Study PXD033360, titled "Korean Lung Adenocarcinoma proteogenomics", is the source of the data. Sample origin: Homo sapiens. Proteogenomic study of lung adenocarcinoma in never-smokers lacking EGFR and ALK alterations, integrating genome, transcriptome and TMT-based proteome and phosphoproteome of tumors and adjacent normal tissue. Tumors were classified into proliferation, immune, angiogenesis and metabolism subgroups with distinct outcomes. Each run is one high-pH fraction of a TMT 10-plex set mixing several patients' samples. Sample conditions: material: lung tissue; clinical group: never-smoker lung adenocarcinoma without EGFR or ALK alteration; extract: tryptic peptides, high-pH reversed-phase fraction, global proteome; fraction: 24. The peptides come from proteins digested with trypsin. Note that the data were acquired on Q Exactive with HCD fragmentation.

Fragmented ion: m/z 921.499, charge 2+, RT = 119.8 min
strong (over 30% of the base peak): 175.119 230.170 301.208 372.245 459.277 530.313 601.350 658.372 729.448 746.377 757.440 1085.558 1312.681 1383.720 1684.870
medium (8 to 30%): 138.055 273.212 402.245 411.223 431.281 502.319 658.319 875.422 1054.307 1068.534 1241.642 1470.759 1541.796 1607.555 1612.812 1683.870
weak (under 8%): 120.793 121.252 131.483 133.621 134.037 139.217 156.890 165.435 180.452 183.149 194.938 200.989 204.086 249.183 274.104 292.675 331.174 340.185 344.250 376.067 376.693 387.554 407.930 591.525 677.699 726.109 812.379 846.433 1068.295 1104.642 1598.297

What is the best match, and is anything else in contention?
1. [TMT6plex]-AASAAGVPLEASGEQVR 0.99

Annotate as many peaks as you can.
175.119 y1, 230.170 tag ion, 273.212 a1, 274.104 int(SGE), 301.208 b1, 340.185 int(PLE), 344.250 a2, 372.245 b2, 402.245 y3, 411.223 int(PLEA), 431.281 a3, 459.277 b3, 502.319 a4, 530.313 b4, 601.350 b5, 658.319 y6-NH3, 658.372 b6, 729.448 a7, 746.377 y7, 757.440 b7, 875.422 y8, 1068.534 y10-NH3, 1085.558 y10, 1241.642 y12, 1312.681 y13, 1383.720 y14, 1470.759 y15, 1541.796 y16

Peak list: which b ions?
b1, b2, b3, b4, b5, b6 and b7.